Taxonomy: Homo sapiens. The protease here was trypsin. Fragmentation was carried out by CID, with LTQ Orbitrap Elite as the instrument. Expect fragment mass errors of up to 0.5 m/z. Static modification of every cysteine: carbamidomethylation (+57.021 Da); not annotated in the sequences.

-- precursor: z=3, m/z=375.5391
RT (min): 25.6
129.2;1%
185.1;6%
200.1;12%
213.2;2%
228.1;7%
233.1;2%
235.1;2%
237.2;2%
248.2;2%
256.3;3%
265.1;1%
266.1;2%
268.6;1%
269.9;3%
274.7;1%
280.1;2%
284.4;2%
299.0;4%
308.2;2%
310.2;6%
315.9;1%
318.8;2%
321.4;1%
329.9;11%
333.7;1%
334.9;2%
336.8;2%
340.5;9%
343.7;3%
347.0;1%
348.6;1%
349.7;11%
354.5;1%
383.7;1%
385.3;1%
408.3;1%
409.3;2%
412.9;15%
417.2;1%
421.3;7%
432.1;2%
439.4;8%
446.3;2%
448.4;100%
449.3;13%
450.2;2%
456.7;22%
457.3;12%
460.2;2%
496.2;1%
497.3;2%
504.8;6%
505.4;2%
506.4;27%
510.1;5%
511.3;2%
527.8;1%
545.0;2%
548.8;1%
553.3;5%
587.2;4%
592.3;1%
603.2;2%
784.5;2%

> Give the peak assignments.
[(185.1, "a2"), (269.9, "y4^2"), (310.2, "y2"), (343.7, "b6^2"), (421.3, "y3-18"), (456.7, "y7^2"), (506.4, "y8^2"), (587.2, "b5")]

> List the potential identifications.
LVKDMVEYK
Confidence in the match: 99%